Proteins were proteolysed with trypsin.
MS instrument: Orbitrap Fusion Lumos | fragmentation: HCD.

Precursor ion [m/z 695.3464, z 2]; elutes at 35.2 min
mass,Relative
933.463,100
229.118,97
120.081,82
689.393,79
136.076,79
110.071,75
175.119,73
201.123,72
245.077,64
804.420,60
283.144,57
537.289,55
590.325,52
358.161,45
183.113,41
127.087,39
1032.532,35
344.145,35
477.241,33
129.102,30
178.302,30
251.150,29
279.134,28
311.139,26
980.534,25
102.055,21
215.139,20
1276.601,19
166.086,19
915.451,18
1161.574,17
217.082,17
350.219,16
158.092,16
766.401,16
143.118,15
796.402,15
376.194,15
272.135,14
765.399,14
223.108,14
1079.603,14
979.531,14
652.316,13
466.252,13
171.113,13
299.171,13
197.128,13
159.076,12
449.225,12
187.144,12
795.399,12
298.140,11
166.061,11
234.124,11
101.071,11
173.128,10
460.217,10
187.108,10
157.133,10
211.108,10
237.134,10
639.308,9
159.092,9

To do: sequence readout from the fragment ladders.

The precursor, m/z 695.3464 with charge state 2+, has neutral mass 1388.678 Da.

y series, C-terminal residue first, counted from water plus a proton (19.018):
y1 175.119: +156.101 = R
y3 376.194: +201.075 = a gap that fits N + S (order open)
y4 477.241: +101.047 = T
y5 590.325: +113.084 = L/I
y6 689.393: +99.068 = V
y7 804.420: +115.027 = D
y8 933.463: +129.043 = E
y9 1032.532: +99.069 = V
y10 1161.574: +129.042 = E
y11 1276.601: +115.027 = D
From: last y ion; to: whole peptide (MH+); difference: 113.08 = L/I

From the N-terminus, the b series, with one proton (1.007) as its origin:
b2 229.118: +228.111 = a gap that fits D + L/I, or E + V, or M + P (order open)
b3 358.161: +129.043 = E

Result: LDEVEDVLT<201.075>R, incomplete where a mass is shown. Any L could be I.

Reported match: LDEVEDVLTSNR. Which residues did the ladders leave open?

SN weighs 201.075, for the gap of 201.075.
Its calculated mass is 1388.678 Da, and the precursor gives 1388.678.

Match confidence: confident, 99%
Peak assignments: 102.055 [imm. E] | 158.092 [y(1)-17] | 175.119 [y(1)] | 187.144 [internal LT-28] | 197.128 [internal LT-18] | 201.123 [a(2)] | 211.108 [b(2)-18] | 215.139 [internal LT] | 217.082 [internal DE-28] | 229.118 [b(2)] | 245.077 [internal DE] | 272.135 [y(2)-17] | 344.145 [internal DEV] | 358.161 [b(3)] | 376.194 [y(3)] | 460.217 [y(4)-17] | 477.241 [y(4)] | 590.325 [y(5)] | 689.393 [y(6)] | 804.420 [y(7)] | 915.451 [y(8)-18] | 933.463 [y(8)] | 1032.532 [y(9)] | 1161.574 [y(10)] | 1276.601 [y(11)]